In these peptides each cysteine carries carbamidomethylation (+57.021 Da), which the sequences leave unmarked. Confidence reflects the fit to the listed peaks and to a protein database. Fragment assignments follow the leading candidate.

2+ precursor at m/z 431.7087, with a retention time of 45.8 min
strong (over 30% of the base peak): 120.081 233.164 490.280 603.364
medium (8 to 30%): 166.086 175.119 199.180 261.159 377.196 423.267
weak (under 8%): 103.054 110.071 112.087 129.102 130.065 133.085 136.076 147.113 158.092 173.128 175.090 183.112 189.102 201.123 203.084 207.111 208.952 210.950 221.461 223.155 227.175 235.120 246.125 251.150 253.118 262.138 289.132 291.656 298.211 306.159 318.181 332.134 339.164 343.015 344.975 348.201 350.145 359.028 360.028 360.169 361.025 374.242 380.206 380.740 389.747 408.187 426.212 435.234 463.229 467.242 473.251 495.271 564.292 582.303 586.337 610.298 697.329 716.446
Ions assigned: none
Suggested sequence: unassigned

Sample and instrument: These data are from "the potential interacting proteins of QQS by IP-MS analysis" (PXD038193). Sample origin: Arabidopsis thaliana. Sample details: material: anthers; time: flower stage 12-15; genotype: wild type; extract: anti-FLAG immunoprecipitation. The proteins were cleaved with trypsin. How were the spectra acquired? On LTQ, using HCD.